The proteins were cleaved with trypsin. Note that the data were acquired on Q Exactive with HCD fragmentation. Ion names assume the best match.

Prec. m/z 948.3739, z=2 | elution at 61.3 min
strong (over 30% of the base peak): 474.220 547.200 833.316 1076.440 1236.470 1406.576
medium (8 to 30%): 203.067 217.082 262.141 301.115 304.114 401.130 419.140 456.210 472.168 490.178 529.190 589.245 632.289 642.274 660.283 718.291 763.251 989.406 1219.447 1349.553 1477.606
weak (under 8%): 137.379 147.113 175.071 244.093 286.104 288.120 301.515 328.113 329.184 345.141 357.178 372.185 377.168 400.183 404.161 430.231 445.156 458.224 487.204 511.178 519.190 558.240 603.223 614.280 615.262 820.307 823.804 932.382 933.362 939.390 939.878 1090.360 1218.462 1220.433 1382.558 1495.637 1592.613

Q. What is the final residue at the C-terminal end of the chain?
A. Residue: lysine (K).

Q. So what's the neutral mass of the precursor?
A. That works out to 1894.733 Da: (m/z − 1.00728) × 2.

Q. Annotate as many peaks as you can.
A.
mz,ion
147.113,y(1)+
262.141,y(2)+
377.168,y(3)+
474.220,y(4)+
589.245,y(5)+
718.291,y(6)+
833.316,y(7)+
932.382,y(8)+
989.406,y(9)+
1076.440,y(10)+
1236.470,y(11)+
1349.553,y(12)+
1406.576,y(13)+
1477.606,y(14)+
203.067,b(2)+
304.114,b(3)+
419.140,b(4)+
490.178,b(5)+
547.200,b(6)+
660.283,b(7)+
820.307,b(8)+
456.210,y(4)-H2O+
1218.462,y(11)-H2O+
1219.447,y(11)-NH3+
286.104,b(3)-H2O+
401.130,b(4)-H2O+
472.168,b(5)-H2O+
529.190,b(6)-H2O+
642.274,b(7)-H2O+
175.071,a(2)+
632.289,a(7)+
217.082,int(DT)
244.093,int(DAG)
288.120,int(TDA)
328.113,int(DPD)
345.141,int(TDAG)
357.178,int(DAGI)
404.161,int(C(cam)SGV)

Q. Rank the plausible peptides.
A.
1. SDTDAGIC(cam)SGVDEDPDDK (0.99)

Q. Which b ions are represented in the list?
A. b2, b3, b4, b5, b6, b7 and b8.